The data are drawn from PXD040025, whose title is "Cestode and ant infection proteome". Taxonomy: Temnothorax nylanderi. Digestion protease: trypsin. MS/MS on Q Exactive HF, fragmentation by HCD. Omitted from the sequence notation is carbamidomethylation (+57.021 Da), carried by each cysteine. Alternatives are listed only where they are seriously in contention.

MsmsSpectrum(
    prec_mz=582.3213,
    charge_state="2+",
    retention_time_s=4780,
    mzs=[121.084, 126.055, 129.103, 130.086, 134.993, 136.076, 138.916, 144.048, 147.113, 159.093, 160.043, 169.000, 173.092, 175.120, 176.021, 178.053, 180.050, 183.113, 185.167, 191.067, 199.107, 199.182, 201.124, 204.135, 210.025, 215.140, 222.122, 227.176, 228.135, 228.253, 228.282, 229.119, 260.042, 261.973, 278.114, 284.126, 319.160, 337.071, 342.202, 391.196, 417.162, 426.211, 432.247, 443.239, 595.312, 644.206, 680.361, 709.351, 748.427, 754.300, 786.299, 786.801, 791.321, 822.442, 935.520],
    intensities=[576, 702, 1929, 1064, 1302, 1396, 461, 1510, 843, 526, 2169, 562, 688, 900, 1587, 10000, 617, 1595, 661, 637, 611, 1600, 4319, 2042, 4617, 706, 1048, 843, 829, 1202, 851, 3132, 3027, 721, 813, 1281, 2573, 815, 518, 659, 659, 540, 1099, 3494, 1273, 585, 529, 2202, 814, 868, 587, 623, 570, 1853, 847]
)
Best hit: EVIINYLDGK (confidence 0.99)
Monoisotopic mass: 1162.6234 Da
Cleavages seen: 8 of 9
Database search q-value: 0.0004
Precursor neutral mass: 1162.628 Da
Order not fixed by the main ion series: E1-V2
Matched peaks:
| m/z | ion |
|---|---|
| 201.124 | a2 |
| 229.119 | b2 |
| 319.160 | y3 |
| 709.351 | y6 |
| 204.135 | y2 |
| 129.103 | y1-H2O |
| 822.442 | y7 |
| 136.076 | imm(Y) |
| 595.312 | y5 |
| 432.247 | y4 |
| 130.086 | y1-NH3 |
| 935.520 | y8 |
| 147.113 | y1 |
| 391.196 | internal INY |
| 342.202 | b3 |